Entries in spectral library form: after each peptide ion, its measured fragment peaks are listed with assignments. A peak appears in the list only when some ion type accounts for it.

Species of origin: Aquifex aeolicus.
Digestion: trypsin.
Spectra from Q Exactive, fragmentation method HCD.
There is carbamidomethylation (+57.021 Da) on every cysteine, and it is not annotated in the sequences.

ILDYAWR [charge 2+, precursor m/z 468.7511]
<pre>
710.32 [100.0] y5+
199.18 [51.9] a2+
595.30 [45.3] y4+
823.41 [44.5] y6+
175.12 [21.3] y1+
201.12 [10.6] LD-CO internal
227.18 [8.8] b2+
344.17 [7.8] y2-NH3+
432.23 [7.2] y3+
361.20 [6.6] y2+
229.12 [5.2] LD internal
159.09 [4.5] Imm-W
342.20 [3.8] b3+
</pre>
Confidence: near certain, 99%

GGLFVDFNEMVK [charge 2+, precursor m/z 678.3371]
<pre>
882.40 [100.0] y7+
981.47 [79.3] y8+
228.13 [62.2] b3+
1128.54 [32.0] y9+
767.38 [29.4] y6+
219.15 [25.4] FV-CO internal
347.21 [20.6] a4+
375.20 [16.7] b4+
506.19 [15.8] DFNE internal
377.22 [14.0] y3+
620.31 [11.6] y5+
233.16 [9.2] LF-CO internal
318.18 [8.8] GLF internal
200.14 [7.6] a3+
247.14 [7.3] FV internal
246.18 [7.1] y2+
506.26 [6.8] y4+
261.16 [6.4] LF internal
244.09 [6.3] NE internal
362.17 [5.6] FVD internal
375.13 [5.5] NEM internal
391.16 [4.9] FNE internal
377.15 [4.1] DFN internal
262.12 [3.9] FN internal
522.20 [3.2] FNEM internal
</pre>
Confidence: near certain, 99%

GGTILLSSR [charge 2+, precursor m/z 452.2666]
<pre>
575.35 [100.0] y5+
462.27 [54.7] y4+
349.18 [26.0] y3+
688.44 [16.5] y6+
175.12 [14.9] y1+
199.18 [14.8] IL-CO internal
311.17 [13.6] b4-H2O+
201.12 [13.2] LS internal
216.10 [12.3] b3+
198.09 [8.7] b3-H2O+
187.14 [8.5] TI-CO internal
227.18 [7.0] IL internal
197.13 [6.7] TI-H2O internal
329.18 [6.5] b4+
424.25 [5.8] b5-H2O+
215.14 [5.2] TI internal
301.19 [4.7] a4+
262.15 [4.7] y2+
332.16 [4.6] y3-NH3+
159.08 [3.6] GT internal
173.13 [3.3] LS-CO internal
158.09 [2.9] y1-NH3+
</pre>
Confidence: near certain, 99%